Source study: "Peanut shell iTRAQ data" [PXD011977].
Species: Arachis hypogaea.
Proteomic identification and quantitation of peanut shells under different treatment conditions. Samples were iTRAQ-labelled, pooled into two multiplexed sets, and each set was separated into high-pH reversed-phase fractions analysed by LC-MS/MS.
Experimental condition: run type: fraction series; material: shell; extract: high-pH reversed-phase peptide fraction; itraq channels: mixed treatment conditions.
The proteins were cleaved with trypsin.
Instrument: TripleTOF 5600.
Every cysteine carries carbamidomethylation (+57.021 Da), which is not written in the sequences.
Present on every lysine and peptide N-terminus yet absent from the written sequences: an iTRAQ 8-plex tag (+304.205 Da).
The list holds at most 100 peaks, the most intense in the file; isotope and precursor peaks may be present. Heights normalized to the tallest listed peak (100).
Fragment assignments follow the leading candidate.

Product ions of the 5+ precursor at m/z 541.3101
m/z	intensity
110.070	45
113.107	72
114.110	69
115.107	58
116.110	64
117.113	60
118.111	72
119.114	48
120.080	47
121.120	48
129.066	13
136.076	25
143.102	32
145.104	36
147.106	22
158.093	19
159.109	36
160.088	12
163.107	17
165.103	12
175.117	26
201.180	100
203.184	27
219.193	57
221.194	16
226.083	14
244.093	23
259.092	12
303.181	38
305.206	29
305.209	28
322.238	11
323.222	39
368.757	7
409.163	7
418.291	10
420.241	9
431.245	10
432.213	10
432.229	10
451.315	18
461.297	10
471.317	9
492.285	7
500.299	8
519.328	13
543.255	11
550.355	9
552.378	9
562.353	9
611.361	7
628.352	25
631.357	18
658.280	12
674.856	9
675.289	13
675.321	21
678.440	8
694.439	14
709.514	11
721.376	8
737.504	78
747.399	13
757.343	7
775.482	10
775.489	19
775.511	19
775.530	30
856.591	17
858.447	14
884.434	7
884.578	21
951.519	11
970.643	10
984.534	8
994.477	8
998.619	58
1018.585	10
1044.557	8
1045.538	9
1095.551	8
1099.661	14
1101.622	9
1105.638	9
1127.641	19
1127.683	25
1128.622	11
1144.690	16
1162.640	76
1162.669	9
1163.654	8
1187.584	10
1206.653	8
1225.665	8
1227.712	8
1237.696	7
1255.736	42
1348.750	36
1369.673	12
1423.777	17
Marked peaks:
175.117: y1 +R
678.440: y3 +AK
775.511: y4 +P
1018.585: y6 +NE
1105.638: y7 +S
1162.640: y8 +G
631.357: y9 2+ +V
1348.750: y10 +S
737.504: b1 +K
884.578: b2 +F
998.619: b3 +N
1127.641: b4 +E
1255.736: b5 +Q
628.352: b5 2+
158.093: y1-NH3
1237.696: b5-H2O
709.514: a1
856.591: a2
970.643: a3
1099.661: a4
305.209: cleaved tag
113.107: tag reporter
114.110: tag reporter
115.107: tag reporter
116.110: tag reporter
117.113: tag reporter
118.111: tag reporter
119.114: tag reporter
121.120: tag reporter
Peptide candidates: {"KFNEQVSVGSNEPAKR": "almost certain"}
PTMs: only the fixed ones | Chemical formula: C97[13C]21H196N33[15N]3O35 | Calculated mass: 2701.5279 Da | Backbone bonds with an ion: 13 of 15 | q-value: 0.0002